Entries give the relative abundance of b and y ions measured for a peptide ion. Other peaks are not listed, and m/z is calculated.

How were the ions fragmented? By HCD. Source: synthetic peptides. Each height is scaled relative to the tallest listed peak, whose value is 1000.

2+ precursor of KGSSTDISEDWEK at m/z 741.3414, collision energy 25
[
147.113 <643> <y1>
186.124 <169> <b2>
273.156 <81> <b3>
276.155 <405> <y2>
360.188 <58> <b4>
461.235 <72> <b5>
462.235 <1000> <y3>
510.728 <31> <b10++>
576.262 <481> <b6>
577.262 <411> <y4>
603.767 <52> <b11++>
668.289 <56> <b12++>
677.294 <24> <y12++>
689.346 <315> <b7>
706.304 <106> <y5>
776.378 <97> <b8>
793.336 <466> <y6>
905.421 <269> <b9>
906.420 <540> <y7>
1020.448 <937> <b10>
1021.447 <566> <y8>
1122.495 <149> <y9>
1206.527 <372> <b11>
1209.527 <119> <y10>
1296.559 <179> <y11>
1335.570 <624> <b12>
1353.580 <670> <y12>
]

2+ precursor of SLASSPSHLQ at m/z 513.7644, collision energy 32
[
147.076 <47> <y1>
201.123 <1000> <b2>
260.160 <34> <y2>
272.160 <225> <b3>
291.156 <55> <y5++>
334.672 <52> <y6++>
359.193 <25> <b4>
397.219 <193> <y3>
484.251 <58> <y4>
581.304 <698> <y5>
668.336 <312> <y6>
755.368 <507> <y7>
767.368 <10> <b8>
826.405 <923> <y8>
]

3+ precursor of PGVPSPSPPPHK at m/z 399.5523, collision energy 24
[
147.113 <172> <y1>
155.081 <170> <b2>
254.150 <479> <b3>
284.172 <62> <y2>
288.169 <396> <y5++>
380.211 <166> <y7++>
381.224 <188> <y3>
438.235 <653> <b5>
472.253 <111> <y9++>
478.277 <519> <y4>
575.330 <1000> <y5>
622.320 <119> <b7>
662.362 <168> <y6>
]